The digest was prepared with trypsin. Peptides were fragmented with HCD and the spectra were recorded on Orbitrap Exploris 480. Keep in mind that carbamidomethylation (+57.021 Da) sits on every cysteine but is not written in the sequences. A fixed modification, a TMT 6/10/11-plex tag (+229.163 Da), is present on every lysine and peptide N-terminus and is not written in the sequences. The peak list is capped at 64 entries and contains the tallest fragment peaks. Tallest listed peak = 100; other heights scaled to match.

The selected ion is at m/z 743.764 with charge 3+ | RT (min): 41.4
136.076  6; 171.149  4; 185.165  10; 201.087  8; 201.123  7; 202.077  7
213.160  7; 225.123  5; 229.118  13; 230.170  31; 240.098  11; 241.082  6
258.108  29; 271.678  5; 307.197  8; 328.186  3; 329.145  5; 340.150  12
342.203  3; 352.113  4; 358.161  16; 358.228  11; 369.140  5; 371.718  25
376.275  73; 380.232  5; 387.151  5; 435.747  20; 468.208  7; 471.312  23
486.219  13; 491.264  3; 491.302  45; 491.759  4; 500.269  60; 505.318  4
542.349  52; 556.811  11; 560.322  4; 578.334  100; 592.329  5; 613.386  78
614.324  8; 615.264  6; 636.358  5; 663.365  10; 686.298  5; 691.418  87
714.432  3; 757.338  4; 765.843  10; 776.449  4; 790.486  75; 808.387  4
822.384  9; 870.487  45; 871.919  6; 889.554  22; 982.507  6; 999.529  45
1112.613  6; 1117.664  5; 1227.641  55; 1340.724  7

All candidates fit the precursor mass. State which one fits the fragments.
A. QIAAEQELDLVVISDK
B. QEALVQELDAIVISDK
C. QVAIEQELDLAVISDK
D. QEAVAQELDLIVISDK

Choice A (QIAAEQELDLVVISDK).

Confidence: 99%
Annotated peaks: 185.165 [internal LV-CO], 201.087 [internal AE], 201.123 [internal IS], 213.160 [internal LV], 229.118 [internal LD], 230.170 [cleaved tag], 240.098 [internal EQ-H2O], 258.108 [internal EQ], 328.186 [internal DLV], 329.145 [internal AEQ], 340.150 [internal ELD-H2O], 342.203 [internal LDL], 358.161 [internal ELD], 358.228 [b1], 369.140 [internal EQE-H2O], 376.275 [y1], 387.151 [internal EQE], 471.312 [b2], 486.219 [internal QELD], 491.302 [y2], 542.349 [b3], 560.322 [y3-H2O], 578.334 [y3], 613.386 [b4], 691.418 [y4], 790.486 [y5], 870.487 [b6], 889.554 [y6], 982.507 [b7-NH3], 999.529 [b7], 1112.613 [b8], 1117.664 [y8], 1227.641 [b9], 1340.724 [b10]